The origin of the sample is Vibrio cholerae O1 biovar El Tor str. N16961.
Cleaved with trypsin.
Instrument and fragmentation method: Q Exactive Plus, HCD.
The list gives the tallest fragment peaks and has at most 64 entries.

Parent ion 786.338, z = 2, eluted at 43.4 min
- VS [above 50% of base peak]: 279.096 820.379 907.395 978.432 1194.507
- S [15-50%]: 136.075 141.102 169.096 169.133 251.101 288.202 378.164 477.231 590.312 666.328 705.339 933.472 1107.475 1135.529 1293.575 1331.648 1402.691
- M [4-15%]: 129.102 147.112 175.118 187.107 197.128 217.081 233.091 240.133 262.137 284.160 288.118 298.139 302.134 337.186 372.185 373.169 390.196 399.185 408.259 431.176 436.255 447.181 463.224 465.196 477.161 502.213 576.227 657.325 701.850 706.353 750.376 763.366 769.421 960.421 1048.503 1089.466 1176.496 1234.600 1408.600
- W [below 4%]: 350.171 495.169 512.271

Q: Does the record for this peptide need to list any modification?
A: None to report.

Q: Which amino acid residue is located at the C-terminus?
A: The residue is lysine (K).

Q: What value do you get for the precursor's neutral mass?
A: 1570.661 Da. Working: subtract the proton mass 1.00728 from the m/z, then multiply by 2.

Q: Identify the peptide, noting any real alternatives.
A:
1. YDVSEASDDLSQDK, high, 99%

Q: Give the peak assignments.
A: 279.10 -> b2, 1194.51 -> y11, 978.43 -> y9, 907.40 -> y8, 136.08 -> immonium Y, 1107.48 -> y10, 169.10 -> internal VS-18, 477.23 -> y4, 251.10 -> a2, 590.31 -> y5, 1293.58 -> y12, 705.34 -> y6, 378.16 -> b3, 187.11 -> internal VS, 1089.47 -> y10-18, 390.20 -> y3, 217.08 -> internal SE, 262.14 -> y2, 1176.50 -> y11-18, 1408.60 -> y13, 447.18 -> b4-18, 465.20 -> b4, 288.12 -> internal SEA, 147.11 -> y1, 373.17 -> y3-17, 129.10 -> y1-18, 372.19 -> y3-18, 960.42 -> y9-18, 302.13 -> internal DVS, 576.23 -> b5-18, 431.18 -> internal DVSE, 350.17 -> a3